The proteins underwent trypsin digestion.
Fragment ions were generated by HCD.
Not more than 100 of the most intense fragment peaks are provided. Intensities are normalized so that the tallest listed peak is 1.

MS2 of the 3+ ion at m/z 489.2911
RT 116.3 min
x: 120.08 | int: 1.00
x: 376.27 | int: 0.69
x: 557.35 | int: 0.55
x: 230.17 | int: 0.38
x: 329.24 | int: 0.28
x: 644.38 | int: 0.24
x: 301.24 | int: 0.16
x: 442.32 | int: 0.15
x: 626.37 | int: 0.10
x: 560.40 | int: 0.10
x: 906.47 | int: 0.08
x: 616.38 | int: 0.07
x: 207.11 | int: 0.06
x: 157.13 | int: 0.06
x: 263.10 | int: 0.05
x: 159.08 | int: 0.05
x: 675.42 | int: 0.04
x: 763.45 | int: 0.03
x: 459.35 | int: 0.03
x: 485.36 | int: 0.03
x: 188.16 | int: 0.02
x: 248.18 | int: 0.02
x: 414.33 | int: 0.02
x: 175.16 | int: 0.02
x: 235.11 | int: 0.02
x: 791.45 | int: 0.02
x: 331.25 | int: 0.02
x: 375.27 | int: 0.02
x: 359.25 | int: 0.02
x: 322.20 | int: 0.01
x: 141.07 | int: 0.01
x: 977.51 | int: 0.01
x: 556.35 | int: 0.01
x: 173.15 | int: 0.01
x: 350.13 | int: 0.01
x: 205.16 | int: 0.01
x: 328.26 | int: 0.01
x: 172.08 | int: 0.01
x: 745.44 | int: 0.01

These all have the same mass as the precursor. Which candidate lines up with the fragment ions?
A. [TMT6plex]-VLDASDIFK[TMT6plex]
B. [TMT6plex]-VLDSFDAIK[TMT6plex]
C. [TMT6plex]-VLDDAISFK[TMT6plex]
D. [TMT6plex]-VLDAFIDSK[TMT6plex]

The answer is B, [TMT6plex]-VLDSFDAIK[TMT6plex].

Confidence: almost certain, 99%
Fragment assignments: 376.27 = y1, 560.40 = y3, 675.42 = y4, 329.24 = b1, 442.32 = b2, 557.35 = b3, 644.38 = b4, 791.45 = b5, 906.47 = b6, 977.51 = b7, 359.25 = y1-NH3, 626.37 = b4-H2O, 301.24 = a1, 414.33 = a2, 616.38 = a4, 763.45 = a5, 207.11 = int(SF-CO), 235.11 = int(SF), 263.10 = int(FD), 350.13 = int(DSF), 120.08 = F immonium, 230.17 = cleaved tag